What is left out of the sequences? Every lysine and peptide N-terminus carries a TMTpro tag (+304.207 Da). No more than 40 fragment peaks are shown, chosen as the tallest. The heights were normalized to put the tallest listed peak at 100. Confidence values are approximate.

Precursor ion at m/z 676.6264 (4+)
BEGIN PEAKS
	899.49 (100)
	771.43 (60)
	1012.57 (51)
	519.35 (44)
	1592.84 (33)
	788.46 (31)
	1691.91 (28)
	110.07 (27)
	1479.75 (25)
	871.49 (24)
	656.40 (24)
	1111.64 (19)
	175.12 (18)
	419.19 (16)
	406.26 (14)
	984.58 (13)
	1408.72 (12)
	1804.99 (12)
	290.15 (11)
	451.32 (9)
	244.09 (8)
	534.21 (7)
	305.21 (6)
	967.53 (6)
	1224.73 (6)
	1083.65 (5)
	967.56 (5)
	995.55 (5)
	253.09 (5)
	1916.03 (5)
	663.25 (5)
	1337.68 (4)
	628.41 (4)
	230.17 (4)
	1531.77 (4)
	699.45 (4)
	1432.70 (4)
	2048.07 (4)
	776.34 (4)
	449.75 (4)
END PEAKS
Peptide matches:
1. TLHDQLVLAAEKLEDEDR: 99%
Modified residues: only the fixed ones; Molecular formula: C105[13C]14H197N27[15N]4O39; Bonds covered: 16 of 17; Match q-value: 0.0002; Observed mass: 2702.476 Da
Assigned peaks:
899.49	b5
771.43	b4
1012.57	b6
519.35	b2
1592.84	y11
1691.91	y12
110.07	Imm-H
1479.75	y10
871.49	a5
656.40	b3
1111.64	b7
175.12	y1
419.19	y3
406.26	b1
984.58	a6
1408.72	y9
1804.99	y13
290.15	y2
244.09	int(DQ)
534.21	y4
305.21	intact tag
1224.73	b8
1083.65	a7
995.55	b6-NH3
253.09	int(HD)
1916.03	y14-NH3
663.25	y5
1337.68	y8
628.41	a3
2048.07	y15
776.34	y6

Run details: The sample derives from Mus musculus. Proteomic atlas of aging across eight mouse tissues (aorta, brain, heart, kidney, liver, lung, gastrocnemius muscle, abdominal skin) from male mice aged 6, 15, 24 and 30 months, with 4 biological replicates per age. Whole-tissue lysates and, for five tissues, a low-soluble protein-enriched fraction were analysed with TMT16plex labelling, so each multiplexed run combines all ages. Sample conditions: strain: C57BL/6J; genotype: wild type; mixed in run: ages 6, 15, 24 and 30 months. Digested with trypsin. The spectra were recorded on Orbitrap Fusion Lumos.